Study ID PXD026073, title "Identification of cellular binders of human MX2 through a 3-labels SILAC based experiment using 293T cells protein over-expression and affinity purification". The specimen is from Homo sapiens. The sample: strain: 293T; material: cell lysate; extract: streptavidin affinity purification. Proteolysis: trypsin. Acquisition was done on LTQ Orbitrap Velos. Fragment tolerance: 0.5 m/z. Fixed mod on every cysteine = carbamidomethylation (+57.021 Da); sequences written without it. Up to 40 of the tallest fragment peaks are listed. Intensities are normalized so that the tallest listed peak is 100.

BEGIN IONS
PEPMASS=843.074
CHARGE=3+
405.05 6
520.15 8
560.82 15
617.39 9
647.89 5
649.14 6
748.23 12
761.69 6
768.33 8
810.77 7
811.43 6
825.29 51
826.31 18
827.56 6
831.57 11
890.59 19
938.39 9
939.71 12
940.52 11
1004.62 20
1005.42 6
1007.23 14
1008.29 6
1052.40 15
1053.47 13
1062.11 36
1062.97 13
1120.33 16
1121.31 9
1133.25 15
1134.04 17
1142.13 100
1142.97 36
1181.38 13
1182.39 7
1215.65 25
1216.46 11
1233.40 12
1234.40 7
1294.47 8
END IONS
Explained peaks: 768.33 y6, 825.29 y7, 938.39 y8, 1052.40 y9, 1181.38 y10, 1294.47 y11, 647.89 y11^2+, 890.59 y15^2+, 939.71 y16^2+, 1004.62 y17^2+, 1062.11 y18^2+, 1142.13 y19^2+, 761.69 y19^3+, 1215.65 y20^2+, 810.77 y20^3+, 405.05 b3, 520.15 b4, 649.14 b5, 748.23 b6, 1007.23 b8, 1120.33 b9, 560.82 b9^2+, 1233.40 b10, 617.39 b10^2+, 826.31 y7 13C, 1008.29 b8 13C, 1121.31 b9 13C, 1182.39 y10 13C, 1234.40 b10 13C
Best hit: PFCDEVMQLLLENLGNENVHR (99%)
Elemental formula: C108H171N31O35S2
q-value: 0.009
Source protein: Importin subunit beta-1 (KPNB1, Q14974)
Residues: 687-707
Species: Homo sapiens
Cleavage: one end was not made by the enzyme